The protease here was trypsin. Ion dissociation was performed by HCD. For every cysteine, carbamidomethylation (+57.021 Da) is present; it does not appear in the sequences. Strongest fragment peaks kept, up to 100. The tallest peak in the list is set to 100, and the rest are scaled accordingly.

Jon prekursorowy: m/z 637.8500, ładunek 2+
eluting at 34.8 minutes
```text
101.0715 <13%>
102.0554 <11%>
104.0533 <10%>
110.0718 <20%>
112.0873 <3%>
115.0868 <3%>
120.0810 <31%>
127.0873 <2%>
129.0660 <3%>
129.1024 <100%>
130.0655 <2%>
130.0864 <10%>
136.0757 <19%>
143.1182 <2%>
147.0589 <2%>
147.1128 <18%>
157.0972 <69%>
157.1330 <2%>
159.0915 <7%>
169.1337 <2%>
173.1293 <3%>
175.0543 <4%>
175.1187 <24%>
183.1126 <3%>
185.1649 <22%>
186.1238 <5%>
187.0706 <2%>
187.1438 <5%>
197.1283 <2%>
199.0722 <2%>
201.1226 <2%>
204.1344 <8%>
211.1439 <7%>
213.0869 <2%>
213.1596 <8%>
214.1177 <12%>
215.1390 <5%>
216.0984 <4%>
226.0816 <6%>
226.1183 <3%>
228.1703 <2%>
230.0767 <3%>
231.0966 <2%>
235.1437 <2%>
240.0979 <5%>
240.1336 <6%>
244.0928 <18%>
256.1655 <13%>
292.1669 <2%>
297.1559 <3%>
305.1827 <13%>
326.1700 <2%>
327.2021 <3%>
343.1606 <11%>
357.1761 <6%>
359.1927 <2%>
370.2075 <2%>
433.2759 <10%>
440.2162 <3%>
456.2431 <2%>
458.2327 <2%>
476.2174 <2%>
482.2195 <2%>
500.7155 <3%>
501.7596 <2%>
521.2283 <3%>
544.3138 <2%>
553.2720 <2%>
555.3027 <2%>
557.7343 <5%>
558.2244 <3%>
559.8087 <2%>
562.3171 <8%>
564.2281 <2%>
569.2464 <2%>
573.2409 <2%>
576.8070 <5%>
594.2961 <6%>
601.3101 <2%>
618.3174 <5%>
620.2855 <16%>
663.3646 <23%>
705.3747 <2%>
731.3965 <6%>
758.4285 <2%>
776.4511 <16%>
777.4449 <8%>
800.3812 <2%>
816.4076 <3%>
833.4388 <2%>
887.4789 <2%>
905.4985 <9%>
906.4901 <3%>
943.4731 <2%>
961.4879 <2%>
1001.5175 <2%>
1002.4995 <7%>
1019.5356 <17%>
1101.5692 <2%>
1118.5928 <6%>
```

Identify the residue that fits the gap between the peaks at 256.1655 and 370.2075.
The match is asparagine (N): gap 114.0420, residue mass 114.0429.

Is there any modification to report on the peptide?
Yes. Modification entry: carbamylation on the N-terminus.

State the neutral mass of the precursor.
Using (m/z − 1.00728) × 2, the mass is 1273.685 Da.

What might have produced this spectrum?
[Carbamyl]-LVNELTEKTGK 99%

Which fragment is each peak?
102.0554 -> immonium E, 129.1024 -> a1, 130.0864 -> y1-NH3, 147.1128 -> y1, 157.0972 -> b1, 186.1238 -> y2-H2O, 187.1438 -> int(LT-CO), 197.1283 -> int(LT-H2O), 204.1344 -> y2, 213.0869 -> int(TE-H2O), 214.1177 -> int(VN), 215.1390 -> int(LT), 216.0984 -> int(NE-CO), 226.0816 -> int(NE-H2O), 228.1703 -> a2, 231.0966 -> int(TE), 244.0928 -> int(NE), 256.1655 -> b2, 305.1827 -> y3, 343.1606 -> int(VNE), 357.1761 -> int(NEL), 359.1927 -> int(TEK), 370.2075 -> b3, 433.2759 -> y4, 456.2431 -> int(VNEL), 482.2195 -> b4-NH3, 501.7596 -> y9-NH3++, 544.3138 -> y5-H2O, 559.8087 -> y10++, 562.3171 -> y5, 663.3646 -> y6, 776.4511 -> y7, 887.4789 -> y8-H2O, 905.4985 -> y8, 1001.5175 -> y9-H2O, 1002.4995 -> y9-NH3, 1019.5356 -> y9, 1101.5692 -> y10-NH3, 1118.5928 -> y10